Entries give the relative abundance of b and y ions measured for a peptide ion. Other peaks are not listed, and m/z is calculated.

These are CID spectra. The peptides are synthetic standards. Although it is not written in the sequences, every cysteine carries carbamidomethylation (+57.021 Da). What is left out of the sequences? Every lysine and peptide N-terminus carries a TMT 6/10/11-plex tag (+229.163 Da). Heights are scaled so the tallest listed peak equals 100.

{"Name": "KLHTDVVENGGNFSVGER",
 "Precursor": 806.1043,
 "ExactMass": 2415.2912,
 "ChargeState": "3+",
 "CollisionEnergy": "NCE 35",
 "data": [[230.629,4,"y4 2+"],[294.218,3,"b1 2+"],[350.760,3,"b2 2+"],[361.183,3,"y3"],[404.701,6,"y7 2+"],[419.289,14,"b3 2+"],[460.251,4,"y4"],[469.813,7,"b4 2+"],[518.744,6,"y10 2+"],[527.326,100,"b5 2+"],[547.283,8,"y5"],[576.861,51,"b6 2+"],[587.428,9,"b1"],[626.395,44,"b7 2+"],[632.799,3,"y12 2+"],[682.334,6,"y13 2+"],[690.916,44,"b8 2+"],[694.352,6,"y6"],[700.512,8,"b2"],[739.847,7,"y14 2+"],[747.938,27,"b9 2+"],[776.448,18,"b10 2+"],[837.571,7,"b3"],[858.900,4,"y16 2+"],[861.981,10,"b12 2+"],[865.416,12,"y8"],[915.442,2,"y17 2+"],[922.438,19,"y9"],[935.515,8,"b13 2+"],[938.619,2,"b4"],[979.031,4,"b14 2+"],[1028.565,4,"b15 2+"],[1036.481,28,"y10"],[1053.646,3,"b5"],[1057.076,3,"b16 2+"],[1121.597,24,"b17 2+"],[1152.714,3,"b6"],[1165.523,26,"y11"],[1251.782,2,"b7"],[1264.592,13,"y12"],[1363.660,19,"y13"],[1380.825,2,"b8"],[1478.687,3,"y14"],[1579.735,3,"y15"]]}

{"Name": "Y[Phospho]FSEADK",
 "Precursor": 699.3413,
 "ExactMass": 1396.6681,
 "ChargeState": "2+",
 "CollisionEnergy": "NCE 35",
 "data": [[376.276,81,"y1"],[463.245,5,"y6 2+"],[473.200,16,"b1"],[491.303,11,"y2"],[562.340,19,"y3"],[620.268,22,"b2"],[691.382,4,"y4"],[707.300,1,"b3"],[778.414,9,"y5"],[836.343,18,"b4"],[907.380,12,"b5"],[925.483,21,"y6"],[1022.407,100,"b6"]]}

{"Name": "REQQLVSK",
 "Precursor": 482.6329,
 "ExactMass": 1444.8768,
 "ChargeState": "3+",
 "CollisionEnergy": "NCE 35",
 "data": [[193.639,3,"b1 2+"],[232.158,1,"y2 2+"],[258.161,7,"b2 2+"],[281.692,2,"y3 2+"],[322.190,12,"b3 2+"],[338.234,1,"y4 2+"],[376.276,22,"y1"],[386.271,28,"b1"],[402.263,2,"y5 2+"],[442.761,50,"b5 2+"],[463.308,100,"y2"],[466.292,10,"y6 2+"],[492.295,14,"b6 2+"],[515.314,7,"b2"],[530.814,3,"y7 2+"],[535.811,6,"b7 2+"],[562.376,43,"y3"],[643.372,3,"b3"],[675.460,19,"y4"],[771.431,3,"b4"],[803.519,1,"y5"],[884.515,3,"b5"],[931.577,2,"y6"],[983.584,3,"b6"],[1060.620,1,"y7"]]}

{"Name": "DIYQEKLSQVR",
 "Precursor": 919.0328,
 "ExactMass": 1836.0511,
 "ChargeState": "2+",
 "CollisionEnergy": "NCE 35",
 "data": [[345.197,10,"b1"],[402.246,1,"y3"],[458.281,6,"b2"],[480.314,5,"y6 2+"],[489.278,4,"y4"],[544.835,1,"y7 2+"],[602.362,5,"y5"],[608.864,3,"y8 2+"],[618.355,3,"b6 2+"],[621.345,6,"b3"],[674.897,3,"b7 2+"],[690.396,5,"y9 2+"],[718.414,2,"b8 2+"],[746.938,100,"y10 2+"],[749.403,7,"b4"],[782.443,15,"b9 2+"],[831.977,19,"b10 2+"],[878.446,13,"b5"],[959.620,19,"y6"],[1088.662,7,"y7"],[1216.721,7,"y8"],[1235.704,6,"b6"],[1348.788,4,"b7"],[1379.784,12,"y9"],[1435.820,2,"b8"],[1492.869,9,"y10"],[1563.878,3,"b9"],[1662.947,7,"b10"]]}

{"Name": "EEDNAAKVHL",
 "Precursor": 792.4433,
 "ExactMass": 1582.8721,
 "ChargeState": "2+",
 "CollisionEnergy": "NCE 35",
 "data": [[269.161,2,"y2"],[359.213,4,"b1"],[488.255,4,"b2"],[603.282,33,"b3"],[608.832,15,"b7 2+"],[613.341,39,"y9 2+"],[658.367,33,"b8 2+"],[717.325,9,"b4"],[725.487,20,"y4"],[726.896,100,"b9 2+"],[796.524,4,"y5"],[859.399,4,"b6"],[867.561,13,"y6"],[981.604,26,"y7"],[1096.631,4,"y8"],[1216.657,4,"b7"],[1225.674,4,"y9"],[1315.726,7,"b8"]]}

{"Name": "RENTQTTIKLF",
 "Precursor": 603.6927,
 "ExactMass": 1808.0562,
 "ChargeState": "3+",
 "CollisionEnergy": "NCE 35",
 "data": [[258.161,9,"b2 2+"],[279.170,6,"y2"],[315.182,6,"b3 2+"],[365.706,9,"b4 2+"],[386.271,12,"b1"],[429.735,41,"b5 2+"],[480.259,31,"b6 2+"],[515.314,3,"b2"],[530.783,87,"b7 2+"],[540.337,9,"y7 2+"],[587.325,44,"b8 2+"],[629.357,6,"b3"],[636.428,100,"y3"],[730.405,6,"b4"],[749.512,56,"y4"],[765.954,53,"b9 2+"],[822.496,9,"b10 2+"],[850.560,50,"y5"],[858.463,9,"b5"],[951.608,31,"y6"],[959.511,6,"b6"],[1060.558,6,"b7"],[1173.642,6,"b8"],[1180.714,3,"y8"]]}

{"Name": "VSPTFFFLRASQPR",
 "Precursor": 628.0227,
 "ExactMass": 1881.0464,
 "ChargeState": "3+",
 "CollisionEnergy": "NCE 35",
 "data": [[272.172,19,"y2"],[329.239,34,"b1"],[357.704,4,"y6 2+"],[400.230,13,"y3"],[414.246,8,"y7 2+"],[416.271,23,"b2"],[487.262,36,"y4"],[558.299,74,"y5"],[561.314,4,"y9 2+"],[614.371,42,"b4"],[634.849,8,"y10 2+"],[662.884,34,"b9 2+"],[685.372,6,"y11 2+"],[698.403,26,"b10 2+"],[714.401,2,"y6"],[733.899,53,"y12 2+"],[741.919,26,"b11 2+"],[761.440,89,"b5"],[777.415,96,"y13 2+"],[805.948,100,"b12 2+"],[827.485,53,"y7"],[854.475,21,"b13 2+"],[908.508,53,"b6"],[1055.576,21,"b7"],[1168.660,6,"b8"]]}